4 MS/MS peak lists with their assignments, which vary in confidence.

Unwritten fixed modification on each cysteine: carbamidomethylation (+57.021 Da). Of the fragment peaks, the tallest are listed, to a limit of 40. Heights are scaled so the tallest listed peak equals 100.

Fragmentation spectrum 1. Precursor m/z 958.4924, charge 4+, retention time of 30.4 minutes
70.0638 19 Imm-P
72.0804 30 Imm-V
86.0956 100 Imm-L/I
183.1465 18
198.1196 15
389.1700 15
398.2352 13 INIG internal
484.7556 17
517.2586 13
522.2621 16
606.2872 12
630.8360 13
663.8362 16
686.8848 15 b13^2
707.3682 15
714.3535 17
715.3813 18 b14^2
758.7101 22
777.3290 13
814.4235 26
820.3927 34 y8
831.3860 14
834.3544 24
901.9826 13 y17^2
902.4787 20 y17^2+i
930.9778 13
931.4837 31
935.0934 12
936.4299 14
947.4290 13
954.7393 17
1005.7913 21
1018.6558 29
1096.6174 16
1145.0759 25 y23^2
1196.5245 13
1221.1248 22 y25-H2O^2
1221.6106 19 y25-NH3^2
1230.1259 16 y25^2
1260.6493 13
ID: GYTGKPITDVINIGIGGSDLGPLMVTEALKPYSSGGPR
Match confidence: 60%
Runners-up: -
Measured neutral mass: 3829.940 Da

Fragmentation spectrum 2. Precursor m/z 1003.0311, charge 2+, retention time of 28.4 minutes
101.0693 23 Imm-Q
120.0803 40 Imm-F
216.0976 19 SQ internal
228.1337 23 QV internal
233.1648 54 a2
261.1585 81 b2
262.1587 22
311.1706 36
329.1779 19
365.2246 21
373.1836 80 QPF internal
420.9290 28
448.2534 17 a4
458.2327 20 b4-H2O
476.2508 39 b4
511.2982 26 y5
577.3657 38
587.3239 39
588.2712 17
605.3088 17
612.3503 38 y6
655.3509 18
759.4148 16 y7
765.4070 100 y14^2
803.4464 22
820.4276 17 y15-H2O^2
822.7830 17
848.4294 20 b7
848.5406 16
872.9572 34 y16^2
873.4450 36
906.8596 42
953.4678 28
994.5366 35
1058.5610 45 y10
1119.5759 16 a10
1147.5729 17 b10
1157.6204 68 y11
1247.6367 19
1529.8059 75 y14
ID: FLSQPFQVAEVFTGHLGK
Match confidence: 90%
Runners-up: -
Modifications: none | Precursor error: +0.4 ppm | Backbone bonds with an ion: 8 of 17 | Measured neutral mass: 2004.048 Da | Residues whose order the peaks leave open: F1-L2, S3-Q4, P5-Q7, A9-E10, G14-K18

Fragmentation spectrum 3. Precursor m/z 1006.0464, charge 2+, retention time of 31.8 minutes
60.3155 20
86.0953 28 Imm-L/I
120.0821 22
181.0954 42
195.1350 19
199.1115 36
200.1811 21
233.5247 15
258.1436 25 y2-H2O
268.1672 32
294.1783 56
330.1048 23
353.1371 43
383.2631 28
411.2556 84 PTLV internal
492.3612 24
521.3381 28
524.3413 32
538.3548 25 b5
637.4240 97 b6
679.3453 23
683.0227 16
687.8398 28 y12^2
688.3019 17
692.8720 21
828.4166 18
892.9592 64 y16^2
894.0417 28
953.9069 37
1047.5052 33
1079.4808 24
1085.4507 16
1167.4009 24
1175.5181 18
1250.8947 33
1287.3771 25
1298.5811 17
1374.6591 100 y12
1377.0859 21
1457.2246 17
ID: LLPTLVPGVENMLMQVEK
Match confidence: 60%
Runners-up: -
Measured neutral mass: 2010.078 Da

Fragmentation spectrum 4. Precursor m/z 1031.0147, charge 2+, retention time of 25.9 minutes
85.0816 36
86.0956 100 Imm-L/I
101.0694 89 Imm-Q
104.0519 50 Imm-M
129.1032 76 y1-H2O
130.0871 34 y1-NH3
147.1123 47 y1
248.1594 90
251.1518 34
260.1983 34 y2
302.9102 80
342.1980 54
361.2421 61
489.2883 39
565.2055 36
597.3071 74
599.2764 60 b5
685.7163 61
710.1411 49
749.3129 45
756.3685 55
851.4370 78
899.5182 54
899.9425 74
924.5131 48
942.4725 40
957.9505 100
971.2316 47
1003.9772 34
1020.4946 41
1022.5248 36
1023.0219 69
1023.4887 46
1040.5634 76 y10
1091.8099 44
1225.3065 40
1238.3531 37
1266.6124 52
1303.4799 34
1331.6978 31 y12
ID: SPDWLMYQGPPDTAEIIK
Match confidence: 90%
Runners-up: -
Modifications: none | Precursor error: +10.8 ppm | Backbone bonds with an ion: 5 of 17 | Measured neutral mass: 2060.015 Da | Residues whose order the peaks leave open: S1-L5, Y7-Q8, G9-I16

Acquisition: organism=Equus caballus. The digesting enzyme was trypsin. Fragmented by CID.